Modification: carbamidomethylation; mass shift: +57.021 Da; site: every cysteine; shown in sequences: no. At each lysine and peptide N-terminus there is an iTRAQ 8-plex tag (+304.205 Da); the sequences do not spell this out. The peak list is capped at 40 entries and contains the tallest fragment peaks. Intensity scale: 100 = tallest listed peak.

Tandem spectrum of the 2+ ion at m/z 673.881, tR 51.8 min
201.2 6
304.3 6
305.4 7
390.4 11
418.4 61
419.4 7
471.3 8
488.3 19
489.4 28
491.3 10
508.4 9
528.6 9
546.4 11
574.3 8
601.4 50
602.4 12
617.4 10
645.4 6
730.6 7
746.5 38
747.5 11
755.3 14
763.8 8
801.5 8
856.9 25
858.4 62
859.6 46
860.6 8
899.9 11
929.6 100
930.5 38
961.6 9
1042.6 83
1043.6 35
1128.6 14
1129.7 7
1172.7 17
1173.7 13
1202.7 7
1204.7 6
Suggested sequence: LAGAELPTDR
Estimated confidence: firm, 99%
Also possible: nothing close
Mods: only the fixed ones | Elemental formula: C51[13C]7H99N16[15N]O19 | Share of listed intensity explained: 59% | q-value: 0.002 | From protein: Steryl-sulfatase (Sts, P15589) | Location: 409-418 | Observed mass: 1345.747 Da
Peak labels:
201.2 6 ?
304.3 6 ?
305.4 7 ?
390.4 11 a1
418.4 61 b1
419.4 7 b1 13C
471.3 8 ?
488.3 19 y4
489.4 28 b2
491.3 10 ?
508.4 9 ?
528.6 9 ?
546.4 11 b3
574.3 8 ?
601.4 50 y5
602.4 12 y5 13C
617.4 10 b4
645.4 6 ?
730.6 7 y6
746.5 38 b5
747.5 11 b5 13C
755.3 14 ?
763.8 8 ?
801.5 8 y7
856.9 25 ?
858.4 62 y8
859.6 46 ?
860.6 8 ?
899.9 11 ?
929.6 100 y9
930.5 38 y9 13C
961.6 9 ?
1042.6 83 ?
1043.6 35 ?
1128.6 14 ?
1129.7 7 ?
1172.7 17 b9
1173.7 13 b9 13C
1202.7 7 ?
1204.7 6 ?

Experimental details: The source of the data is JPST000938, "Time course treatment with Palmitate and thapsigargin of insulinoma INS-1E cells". Material from Rattus rattus was analysed. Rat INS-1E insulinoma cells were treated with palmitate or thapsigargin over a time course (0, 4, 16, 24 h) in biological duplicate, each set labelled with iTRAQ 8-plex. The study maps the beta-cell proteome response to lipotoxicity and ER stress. Sample details: material: INS-1E insulinoma cells; strain: INS-1E. Digestion was done with trypsin. Recorded with CID fragmentation (instrument: LTQ Orbitrap Velos). MS2 resolution: low (0.5 m/z tolerance).